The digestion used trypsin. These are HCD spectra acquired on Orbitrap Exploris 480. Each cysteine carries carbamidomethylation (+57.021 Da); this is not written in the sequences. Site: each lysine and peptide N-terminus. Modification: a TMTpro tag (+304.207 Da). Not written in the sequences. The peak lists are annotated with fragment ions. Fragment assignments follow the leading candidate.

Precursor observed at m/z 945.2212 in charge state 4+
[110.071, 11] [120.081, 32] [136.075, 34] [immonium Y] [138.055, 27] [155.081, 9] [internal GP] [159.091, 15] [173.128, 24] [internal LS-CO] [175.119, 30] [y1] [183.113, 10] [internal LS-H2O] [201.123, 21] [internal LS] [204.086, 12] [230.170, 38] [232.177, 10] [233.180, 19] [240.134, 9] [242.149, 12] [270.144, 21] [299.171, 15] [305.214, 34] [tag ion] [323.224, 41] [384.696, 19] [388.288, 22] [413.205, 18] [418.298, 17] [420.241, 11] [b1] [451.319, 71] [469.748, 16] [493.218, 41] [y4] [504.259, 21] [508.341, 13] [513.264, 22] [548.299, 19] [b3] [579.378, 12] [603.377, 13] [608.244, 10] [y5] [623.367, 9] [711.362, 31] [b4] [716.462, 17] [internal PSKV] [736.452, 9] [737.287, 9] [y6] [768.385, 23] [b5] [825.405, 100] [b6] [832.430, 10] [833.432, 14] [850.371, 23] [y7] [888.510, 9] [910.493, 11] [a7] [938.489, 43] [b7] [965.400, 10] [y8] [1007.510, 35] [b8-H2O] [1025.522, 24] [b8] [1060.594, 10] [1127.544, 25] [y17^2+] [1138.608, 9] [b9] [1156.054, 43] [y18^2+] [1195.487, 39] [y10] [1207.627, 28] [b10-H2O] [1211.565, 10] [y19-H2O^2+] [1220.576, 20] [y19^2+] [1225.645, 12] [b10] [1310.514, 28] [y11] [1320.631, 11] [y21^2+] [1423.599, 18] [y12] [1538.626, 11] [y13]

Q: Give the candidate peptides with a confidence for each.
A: DAGYGGLSLSIEGPSKVDIN[+0.9840]TEDLEDGTCR
Confidence: high, 99%
Runners-up: none in contention

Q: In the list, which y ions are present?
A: y1, y4, y5, y6, y7, y8, y10, y11, y12, y13, y17, y18, y19 and y21.

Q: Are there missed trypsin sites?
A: 1; cleavage was missed after K16.

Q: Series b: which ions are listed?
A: b1, b3, b4, b5, b6, b7, b8, b9 and b10.

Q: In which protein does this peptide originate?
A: Filamin-A (FLNA, P21333), residues 2074 to 2103.